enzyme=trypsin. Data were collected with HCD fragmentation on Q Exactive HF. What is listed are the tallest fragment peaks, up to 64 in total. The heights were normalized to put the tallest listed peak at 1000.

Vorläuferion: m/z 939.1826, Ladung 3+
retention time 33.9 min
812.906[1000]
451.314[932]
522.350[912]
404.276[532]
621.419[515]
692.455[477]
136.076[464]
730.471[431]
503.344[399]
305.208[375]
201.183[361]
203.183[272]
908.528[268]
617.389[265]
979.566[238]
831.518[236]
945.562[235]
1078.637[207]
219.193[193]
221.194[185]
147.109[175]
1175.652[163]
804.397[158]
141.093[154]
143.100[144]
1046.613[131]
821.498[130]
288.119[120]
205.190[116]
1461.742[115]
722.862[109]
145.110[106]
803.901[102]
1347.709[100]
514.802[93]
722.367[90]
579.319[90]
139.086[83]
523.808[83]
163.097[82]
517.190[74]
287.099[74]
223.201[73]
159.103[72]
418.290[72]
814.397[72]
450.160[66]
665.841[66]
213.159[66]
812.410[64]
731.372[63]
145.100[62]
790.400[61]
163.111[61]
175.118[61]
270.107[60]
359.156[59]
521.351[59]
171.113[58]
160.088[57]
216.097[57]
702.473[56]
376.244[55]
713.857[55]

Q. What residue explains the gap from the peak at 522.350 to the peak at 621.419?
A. The difference is 99.069, which corresponds to valine (V), residue mass 99.068.

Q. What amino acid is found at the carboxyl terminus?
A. Lysine (K)

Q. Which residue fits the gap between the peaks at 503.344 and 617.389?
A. The step is 114.045; asparagine (N) has residue mass 114.043 and matches it.

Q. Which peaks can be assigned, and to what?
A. 451.314 -> y1; 522.350 -> y2; 621.419 -> y3; 692.455 -> y4; 821.498 -> y5; 908.528 -> y6; 979.566 -> y7; 1078.637 -> y8; 404.276 -> b1; 503.344 -> b2; 617.389 -> b3; 730.471 -> b4; 831.518 -> b5; 945.562 -> b6; 1046.613 -> b7; 1175.652 -> b8; 1347.709 -> b10; 1461.742 -> b11; 702.473 -> a4; 171.113 -> internal VA; 213.159 -> internal IV; 216.097 -> internal TN; 270.107 -> internal TEG-18; 287.099 -> internal GDN; 288.119 -> internal TEG; 359.156 -> internal ASEA; 450.160 -> internal GDNY; 136.076 -> imm. Y; 305.208 -> whole tag

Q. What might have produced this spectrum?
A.
#1 [iTRAQ8plex]-VVNITNTEGDNYIVASEAVAK[iTRAQ8plex]	0.99

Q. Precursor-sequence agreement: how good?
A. Since the calculated m/z is 939.1814, the error works out to +1.2 ppm.

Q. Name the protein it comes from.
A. SnoaL-like domain-containing protein (MAE_07350, B0JQ98), residues 87 to 107.

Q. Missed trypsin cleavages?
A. None were missed.